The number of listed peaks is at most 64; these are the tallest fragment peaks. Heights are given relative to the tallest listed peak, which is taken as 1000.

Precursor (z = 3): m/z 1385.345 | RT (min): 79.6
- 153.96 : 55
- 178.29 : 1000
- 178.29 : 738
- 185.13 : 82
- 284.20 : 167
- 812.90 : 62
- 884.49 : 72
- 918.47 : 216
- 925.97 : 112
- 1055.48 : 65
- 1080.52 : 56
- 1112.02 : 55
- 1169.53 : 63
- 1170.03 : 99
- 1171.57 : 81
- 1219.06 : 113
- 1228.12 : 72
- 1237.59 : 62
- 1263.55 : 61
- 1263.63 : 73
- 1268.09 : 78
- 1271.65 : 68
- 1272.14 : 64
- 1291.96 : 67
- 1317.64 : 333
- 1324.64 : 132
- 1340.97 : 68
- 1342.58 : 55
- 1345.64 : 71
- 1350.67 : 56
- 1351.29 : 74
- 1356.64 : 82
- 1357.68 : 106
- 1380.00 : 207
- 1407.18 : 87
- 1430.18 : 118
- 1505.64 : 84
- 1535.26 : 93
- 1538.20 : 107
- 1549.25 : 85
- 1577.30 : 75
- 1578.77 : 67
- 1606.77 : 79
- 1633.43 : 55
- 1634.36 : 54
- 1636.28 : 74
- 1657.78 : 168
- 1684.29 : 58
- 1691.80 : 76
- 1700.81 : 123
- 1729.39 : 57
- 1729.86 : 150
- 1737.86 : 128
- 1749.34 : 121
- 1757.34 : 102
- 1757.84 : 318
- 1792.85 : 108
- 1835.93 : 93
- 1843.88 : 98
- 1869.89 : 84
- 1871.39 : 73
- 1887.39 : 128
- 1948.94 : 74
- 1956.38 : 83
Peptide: LAVVSTANQDSPLM[Oxidation]GEAISGASGFPIMGLDVWEHAYYLK
Certainty: 0.35
Alternative assignments: LAVVSTANQDSPLMGEAISGASGFPIM[Oxidation]GLDVWEHAYYLK, 0.20
Annotation (first sequence):
- 153.96 : 55 unassigned
- 178.29 : 1000 unassigned
- 178.29 : 738 unassigned
- 185.13 : 82 b2
- 284.20 : 167 b3
- 812.90 : 62 y13++
- 884.49 : 72 b9
- 918.47 : 216 unassigned
- 925.97 : 112 unassigned
- 1055.48 : 65 unassigned
- 1080.52 : 56 unassigned
- 1112.02 : 55 unassigned
- 1169.53 : 63 unassigned
- 1170.03 : 99 unassigned
- 1171.57 : 81 unassigned
- 1219.06 : 113 unassigned
- 1228.12 : 72 unassigned
- 1237.59 : 62 unassigned
- 1263.55 : 61 unassigned
- 1263.63 : 73 unassigned
- 1268.09 : 78 unassigned
- 1271.65 : 68 unassigned
- 1272.14 : 64 unassigned
- 1291.96 : 67 unassigned
- 1317.64 : 333 unassigned
- 1324.64 : 132 unassigned
- 1340.97 : 68 unassigned
- 1342.58 : 55 unassigned
- 1345.64 : 71 unassigned
- 1350.67 : 56 unassigned
- 1351.29 : 74 unassigned
- 1356.64 : 82 unassigned
- 1357.68 : 106 unassigned
- 1380.00 : 207 unassigned
- 1407.18 : 87 unassigned
- 1430.18 : 118 unassigned
- 1505.64 : 84 unassigned
- 1535.26 : 93 unassigned
- 1538.20 : 107 unassigned
- 1549.25 : 85 unassigned
- 1577.30 : 75 unassigned
- 1578.77 : 67 unassigned
- 1606.77 : 79 y13-H2O
- 1633.43 : 55 unassigned
- 1634.36 : 54 unassigned
- 1636.28 : 74 unassigned
- 1657.78 : 168 unassigned
- 1684.29 : 58 unassigned
- 1691.80 : 76 unassigned
- 1700.81 : 123 b17
- 1729.39 : 57 unassigned
- 1729.86 : 150 unassigned
- 1737.86 : 128 y14
- 1749.34 : 121 b34++
- 1757.34 : 102 unassigned
- 1757.84 : 318 unassigned
- 1792.85 : 108 unassigned
- 1835.93 : 93 unassigned
- 1843.88 : 98 unassigned
- 1869.89 : 84 unassigned
- 1871.39 : 73 unassigned
- 1887.39 : 128 unassigned
- 1948.94 : 74 unassigned
- 1956.38 : 83 unassigned

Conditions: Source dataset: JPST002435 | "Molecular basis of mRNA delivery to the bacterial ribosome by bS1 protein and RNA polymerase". The sample derives from Escherichia coli. Sample conditions: fraction: peptide SEC fraction 5. Proteolysis: trypsin. MS2 spectra: HCD, acquired on Orbitrap Fusion Lumos.